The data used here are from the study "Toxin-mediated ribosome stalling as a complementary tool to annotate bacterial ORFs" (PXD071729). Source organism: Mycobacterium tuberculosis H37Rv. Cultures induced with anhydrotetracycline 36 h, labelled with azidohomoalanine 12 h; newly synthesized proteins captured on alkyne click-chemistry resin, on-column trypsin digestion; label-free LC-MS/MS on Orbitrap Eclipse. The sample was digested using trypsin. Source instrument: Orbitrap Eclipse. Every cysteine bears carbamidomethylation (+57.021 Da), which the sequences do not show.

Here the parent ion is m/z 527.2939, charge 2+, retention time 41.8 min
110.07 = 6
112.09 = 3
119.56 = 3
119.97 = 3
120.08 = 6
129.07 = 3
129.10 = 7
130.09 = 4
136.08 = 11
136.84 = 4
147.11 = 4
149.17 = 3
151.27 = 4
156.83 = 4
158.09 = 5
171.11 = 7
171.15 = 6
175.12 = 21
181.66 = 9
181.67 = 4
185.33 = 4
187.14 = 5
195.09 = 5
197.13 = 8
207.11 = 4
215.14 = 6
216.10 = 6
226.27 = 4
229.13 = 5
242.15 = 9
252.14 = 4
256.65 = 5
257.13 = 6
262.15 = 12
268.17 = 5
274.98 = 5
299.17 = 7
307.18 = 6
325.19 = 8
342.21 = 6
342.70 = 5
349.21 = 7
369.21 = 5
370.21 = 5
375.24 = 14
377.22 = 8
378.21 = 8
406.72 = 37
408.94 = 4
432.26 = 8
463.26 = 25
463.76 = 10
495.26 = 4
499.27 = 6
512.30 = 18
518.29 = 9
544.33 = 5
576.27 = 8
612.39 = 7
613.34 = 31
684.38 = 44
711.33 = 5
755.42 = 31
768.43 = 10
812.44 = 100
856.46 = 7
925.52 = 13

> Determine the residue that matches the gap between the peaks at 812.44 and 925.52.
A difference of 113.08 is observed; it matches leucine or isoleucine (L/I), residue mass 113.08.

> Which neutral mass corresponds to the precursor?
(m/z − 1.00728) × 2 = 1052.573 Da.

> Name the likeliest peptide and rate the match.
GALGAATHLSR
Probability correct: 99%

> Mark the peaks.
175.12 y1, 262.15 y2, 375.24 y3, 512.30 y4, 613.34 y5, 307.18 y5(2+), 684.38 y6, 342.70 y6(2+), 755.42 y7, 378.21 y7(2+), 812.44 y8, 406.72 y8(2+), 925.52 y9, 463.26 y9(2+), 129.07 b2, 242.15 b3, 299.17 b4, 370.21 b5, 158.09 y1-17, 495.26 y4-17, 369.21 y7-18(2+), 342.21 a5, 518.29 precursor-18(2+), 171.11 internal LG, 110.07 immonium H, 112.09 immonium R-17

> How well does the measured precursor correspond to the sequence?
The calculated m/z equals 527.2936; accordingly, the error equals +0.5 ppm.

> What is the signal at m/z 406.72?
It is y8(2+) at m/z 406.72: the last 8 residues (GAATHLSR), charge 2+.

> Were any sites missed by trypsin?
The peptide contains none.